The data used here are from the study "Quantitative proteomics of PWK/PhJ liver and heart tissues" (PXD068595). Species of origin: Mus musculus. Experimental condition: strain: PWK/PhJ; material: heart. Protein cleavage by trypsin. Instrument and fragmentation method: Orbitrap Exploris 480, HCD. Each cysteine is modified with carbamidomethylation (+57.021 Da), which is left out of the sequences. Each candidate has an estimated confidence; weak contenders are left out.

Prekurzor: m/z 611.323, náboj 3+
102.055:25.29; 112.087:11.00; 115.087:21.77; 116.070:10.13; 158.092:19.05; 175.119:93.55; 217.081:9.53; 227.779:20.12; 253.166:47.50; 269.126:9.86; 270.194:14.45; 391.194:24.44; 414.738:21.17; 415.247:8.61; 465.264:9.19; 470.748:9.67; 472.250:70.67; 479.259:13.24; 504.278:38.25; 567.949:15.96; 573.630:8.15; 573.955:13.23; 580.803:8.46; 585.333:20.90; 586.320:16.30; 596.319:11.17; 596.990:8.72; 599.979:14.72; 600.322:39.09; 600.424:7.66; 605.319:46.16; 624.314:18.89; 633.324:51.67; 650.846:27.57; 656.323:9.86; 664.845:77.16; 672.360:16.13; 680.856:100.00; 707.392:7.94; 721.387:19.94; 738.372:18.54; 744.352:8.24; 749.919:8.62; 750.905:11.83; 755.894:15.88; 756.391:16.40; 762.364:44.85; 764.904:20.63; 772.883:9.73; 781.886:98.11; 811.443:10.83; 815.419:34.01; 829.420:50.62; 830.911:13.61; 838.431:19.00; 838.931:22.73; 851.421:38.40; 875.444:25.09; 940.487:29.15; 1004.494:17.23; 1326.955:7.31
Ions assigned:
* 102.06 = Imm-E
* 112.09 = Imm-R-NH3
* 158.09 = y_1-NH3
* 175.12 = y_1
* 217.08 = int(SE)
* 253.17 = b_2-NH3
* 270.19 = b_2
* 391.19 = y_3
* 414.74 = b_7++
* 470.75 = b_8-NH3++
* 472.25 = b_4
* 479.26 = b_8++
* 504.28 = y_4
* 573.63 = y_14+++
* 580.80 = y_9++
* 585.33 = b_5
* 600.32 = b_10++
* 605.32 = precursor-H2O+++
* 624.31 = y_10++
* 633.32 = y_5
* 656.32 = b_11-NH3++
* 664.85 = b_11++
* 672.36 = b_6
* 680.86 = y_11++
* 721.39 = b_12++
* 738.37 = y_12++
* 744.35 = y_6-H2O
* 755.89 = b_13-H2O++
* 756.39 = b_13-NH3++
* 762.36 = y_6
* 764.90 = b_13++
* 772.88 = y_13-H2O++
* 781.89 = y_13++
* 811.44 = b_7-NH3
* 829.42 = b_14++
* 851.42 = y_14-NH3++
* 875.44 = y_7
* 940.49 = b_8-NH3
* 1004.49 = y_8
Best hit: LRSDLSRELEEISER (very strong)
Modifications: none; Chemical formula: C75H130N24O29; Theoretical neutral mass: 1830.9436 Da; Share of listed intensity explained: 79%; Order not shown by the fragments: none